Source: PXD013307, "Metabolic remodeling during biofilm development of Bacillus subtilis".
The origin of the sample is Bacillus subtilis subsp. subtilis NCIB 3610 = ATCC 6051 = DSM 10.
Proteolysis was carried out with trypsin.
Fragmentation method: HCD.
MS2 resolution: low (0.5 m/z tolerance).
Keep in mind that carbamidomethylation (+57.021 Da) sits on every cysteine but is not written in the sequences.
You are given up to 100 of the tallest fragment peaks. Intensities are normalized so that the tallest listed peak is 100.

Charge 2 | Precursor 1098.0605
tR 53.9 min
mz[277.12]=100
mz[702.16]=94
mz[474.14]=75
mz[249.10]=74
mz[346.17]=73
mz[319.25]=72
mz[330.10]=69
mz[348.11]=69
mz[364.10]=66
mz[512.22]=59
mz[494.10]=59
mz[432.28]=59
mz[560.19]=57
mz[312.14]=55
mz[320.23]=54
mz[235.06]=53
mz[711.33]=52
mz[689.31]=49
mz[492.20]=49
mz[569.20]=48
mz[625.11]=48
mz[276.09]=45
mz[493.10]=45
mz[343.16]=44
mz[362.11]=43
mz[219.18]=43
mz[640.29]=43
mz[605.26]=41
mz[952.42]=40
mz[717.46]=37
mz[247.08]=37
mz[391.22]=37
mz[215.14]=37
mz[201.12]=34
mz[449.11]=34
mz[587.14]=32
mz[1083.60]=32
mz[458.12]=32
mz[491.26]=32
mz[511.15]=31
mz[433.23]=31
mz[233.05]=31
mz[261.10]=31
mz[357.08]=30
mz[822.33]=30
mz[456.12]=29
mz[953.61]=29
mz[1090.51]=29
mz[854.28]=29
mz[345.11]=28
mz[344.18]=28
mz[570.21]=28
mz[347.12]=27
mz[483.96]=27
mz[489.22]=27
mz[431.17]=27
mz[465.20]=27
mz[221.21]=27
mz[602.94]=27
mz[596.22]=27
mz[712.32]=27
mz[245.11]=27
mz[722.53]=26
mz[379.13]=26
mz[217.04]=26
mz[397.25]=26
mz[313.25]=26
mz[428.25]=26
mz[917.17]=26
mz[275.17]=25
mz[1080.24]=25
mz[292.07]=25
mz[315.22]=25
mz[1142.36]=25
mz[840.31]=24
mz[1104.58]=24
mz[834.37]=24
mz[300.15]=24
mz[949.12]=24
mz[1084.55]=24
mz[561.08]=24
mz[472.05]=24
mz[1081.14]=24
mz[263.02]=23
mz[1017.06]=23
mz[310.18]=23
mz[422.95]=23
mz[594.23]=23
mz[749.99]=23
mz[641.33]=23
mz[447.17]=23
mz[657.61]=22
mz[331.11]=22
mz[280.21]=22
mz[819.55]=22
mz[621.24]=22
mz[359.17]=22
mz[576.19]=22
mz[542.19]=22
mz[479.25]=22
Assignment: YLSFLTEEEMLQAAHITAK
Certainty: secure, 99%
Close rivals: none close
Calculated monoisotopic mass: 2194.0980 Da
Bonds covered: 11 of 18
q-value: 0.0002
Protein's organism: Bacillus subtilis
Measured neutral mass: 2194.106 Da
Peak labels:
* 249.10 = a2
* 277.12 = b2
* 319.25 = y3
* 346.17 = b3-H2O
* 364.10 = b3
* 432.28 = y4
* 511.15 = b4
* 569.20 = y5
* 596.22 = a5
* 640.29 = y6
* 641.33 = y6 iso1
* 711.33 = y7
* 712.32 = y7 iso1
* 854.28 = b7
* 952.42 = y9
* 953.61 = y9 iso1
* 1083.60 = y10
* 1084.55 = y10 iso1